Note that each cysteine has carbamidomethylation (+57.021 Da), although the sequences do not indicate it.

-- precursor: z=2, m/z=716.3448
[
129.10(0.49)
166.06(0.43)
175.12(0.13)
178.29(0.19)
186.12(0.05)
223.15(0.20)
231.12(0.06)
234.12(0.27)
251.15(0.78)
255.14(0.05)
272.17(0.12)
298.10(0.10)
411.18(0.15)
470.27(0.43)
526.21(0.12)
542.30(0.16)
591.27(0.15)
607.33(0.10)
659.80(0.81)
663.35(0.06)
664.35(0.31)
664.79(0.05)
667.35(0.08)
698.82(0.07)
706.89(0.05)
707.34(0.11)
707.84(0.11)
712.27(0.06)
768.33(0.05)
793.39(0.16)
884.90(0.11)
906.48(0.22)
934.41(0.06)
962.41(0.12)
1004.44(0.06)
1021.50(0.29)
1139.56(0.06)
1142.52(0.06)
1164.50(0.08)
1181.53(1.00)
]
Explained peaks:
m/z 175.12: y(1) +R
m/z 272.17: y(2) +P
m/z 470.27: y(4) +PT
m/z 607.33: y(5) +H
m/z 664.35: y(6) +G
m/z 793.39: y(7) +E
m/z 906.48: y(8) +L
m/z 1021.50: y(9) +D
m/z 1181.53: y(10) +C
m/z 591.27: y(10)^2
m/z 659.80: y(11)^2 +H
m/z 251.15: b(2) +IH
m/z 411.18: b(3) +C
m/z 526.21: b(4) +D
m/z 768.33: b(6) +LE
m/z 962.41: b(8) +GH
m/z 255.14: y(2)-17
m/z 1164.50: y(10)-17
m/z 223.15: a(2)
m/z 934.41: a(8)
m/z 707.34: p-18^2
m/z 298.10: int(HC)
m/z 707.84: p-18^2 isotope
Peptide matches:
1) IHCDLEGHPTPR (0.99)
Elemental formula: C60H94N20O19S | Mass error: +1.8 ppm | Matched intensity: 71% | Cleavages seen: 10 of 11 | Source protein: Transketolase-like protein 2 (Tktl2, Q9D4D4) | Residues: 105-116 | Neutral mass: 1430.675 Da | Stretches of unproven order: P9-T10

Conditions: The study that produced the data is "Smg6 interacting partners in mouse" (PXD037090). The specimen is from Mus musculus. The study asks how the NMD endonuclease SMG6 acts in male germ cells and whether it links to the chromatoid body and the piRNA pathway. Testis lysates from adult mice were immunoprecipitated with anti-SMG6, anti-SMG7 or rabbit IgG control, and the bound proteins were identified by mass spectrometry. Sample details: material: chromatoid body from testis; genotype: Smg6 germ-cell conditional knockout (Ngn3-Cre); extract: DDX4 immunoprecipitation (chromatoid body isolation). The digestion used trypsin. Fragmentation: HCD; instrument: LTQ Orbitrap Elite.